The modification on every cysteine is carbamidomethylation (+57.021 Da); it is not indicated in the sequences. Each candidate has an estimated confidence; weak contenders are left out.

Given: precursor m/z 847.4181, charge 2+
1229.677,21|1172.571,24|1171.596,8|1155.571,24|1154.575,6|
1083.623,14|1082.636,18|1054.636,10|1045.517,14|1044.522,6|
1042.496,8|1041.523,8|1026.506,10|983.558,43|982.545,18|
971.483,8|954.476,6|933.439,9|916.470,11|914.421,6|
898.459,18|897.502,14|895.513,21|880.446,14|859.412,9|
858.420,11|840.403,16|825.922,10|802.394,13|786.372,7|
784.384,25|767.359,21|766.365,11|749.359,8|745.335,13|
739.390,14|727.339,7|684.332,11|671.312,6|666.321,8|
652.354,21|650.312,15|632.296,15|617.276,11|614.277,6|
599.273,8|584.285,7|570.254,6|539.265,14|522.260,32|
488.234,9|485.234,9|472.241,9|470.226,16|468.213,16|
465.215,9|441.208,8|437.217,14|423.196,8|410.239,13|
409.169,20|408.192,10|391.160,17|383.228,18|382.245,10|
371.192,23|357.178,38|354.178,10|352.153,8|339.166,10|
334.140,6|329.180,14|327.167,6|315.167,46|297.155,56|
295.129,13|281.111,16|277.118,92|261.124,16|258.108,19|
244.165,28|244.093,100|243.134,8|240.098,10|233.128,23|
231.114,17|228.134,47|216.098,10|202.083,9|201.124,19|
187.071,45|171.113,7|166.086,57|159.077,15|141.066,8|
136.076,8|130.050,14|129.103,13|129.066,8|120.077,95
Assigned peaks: 244.093 [int(GGE)]; 277.118 [y2-H2O]; 166.086 [y1]; 297.155 [b3-H2O]; 228.134 [b2]; 315.167 [b3]; 357.178 [int(IGGE)]; 522.260 [y5]; 784.384 [b8-H2O]; 1172.571 [b11]; 371.192 [int(LEQ)]; 409.169 [y4]; 898.459 [b9-NH3]; 391.160 [y4-H2O]; 632.296 [y6-H2O]; 650.312 [y6]; 802.394 [b8]; 295.129 [y2]; 410.239 [b4-H2O]; 1026.506 [b10-H2O]; 472.241 [int(TLEQ)]; 352.153 [y3]; 1154.575 [b11-H2O]; 334.140 [y3-H2O]; 1044.522 [b10]
Proposed peptides:
1) INSIGSETLEQIGGEF (confidence 99%)
Precursor error: +0.6 ppm; Backbone bonds with an ion: 9 of 15; Taxon: Sordaria macrospora; Order taken from the database: I1-N2, I4-T8, L9-E10

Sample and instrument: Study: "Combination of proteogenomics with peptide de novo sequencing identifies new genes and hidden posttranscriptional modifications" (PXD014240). Sample: Sordaria macrospora. Conditions of this sample: strain: R19027 (wild type); genotype: wild type; genome: PRJNA391581; material: mycelium; time: 7 days; medium: BMM liquid medium; method: trypsin digestion, pH 8. Digestion protease: trypsin.